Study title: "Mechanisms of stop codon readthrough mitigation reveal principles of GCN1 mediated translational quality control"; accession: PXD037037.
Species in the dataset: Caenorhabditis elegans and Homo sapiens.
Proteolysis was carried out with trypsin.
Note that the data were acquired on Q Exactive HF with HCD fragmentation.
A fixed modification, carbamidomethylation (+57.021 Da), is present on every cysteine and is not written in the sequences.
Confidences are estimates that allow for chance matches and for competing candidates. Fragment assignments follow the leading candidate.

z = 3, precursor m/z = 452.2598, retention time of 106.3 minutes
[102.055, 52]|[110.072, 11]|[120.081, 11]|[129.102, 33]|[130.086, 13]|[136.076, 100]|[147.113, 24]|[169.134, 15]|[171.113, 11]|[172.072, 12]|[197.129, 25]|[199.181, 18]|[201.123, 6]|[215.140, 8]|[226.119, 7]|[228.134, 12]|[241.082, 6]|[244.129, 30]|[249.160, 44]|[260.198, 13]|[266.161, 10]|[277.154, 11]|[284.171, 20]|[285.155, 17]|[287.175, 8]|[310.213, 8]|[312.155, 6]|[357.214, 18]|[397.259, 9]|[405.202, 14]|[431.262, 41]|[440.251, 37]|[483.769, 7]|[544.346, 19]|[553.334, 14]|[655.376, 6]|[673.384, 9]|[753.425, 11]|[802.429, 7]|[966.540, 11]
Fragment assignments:
147.113	y1 +K
260.198	y2 +L
431.262	y4 +GN
544.346	y5 +L
673.384	y6 +E
802.429	y7 +E
244.129	b2 +KD
440.251	b4 +PV
553.334	b5 +L
129.102	y1-H2O
130.086	y1-NH3
357.214	y3-NH3
655.376	y6-H2O
226.119	b2-H2O
285.155	internal LGN
310.213	internal PVL
312.155	internal DPV
102.055	immonium E
Interpretation: KDPVLEELGNLK (99%)
Mods: none
Mass error: +5.3 ppm
Backbone bonds with an ion: 8 of 11
Residues whose order the peaks leave open: K1-D2, P3-V4, G9-N10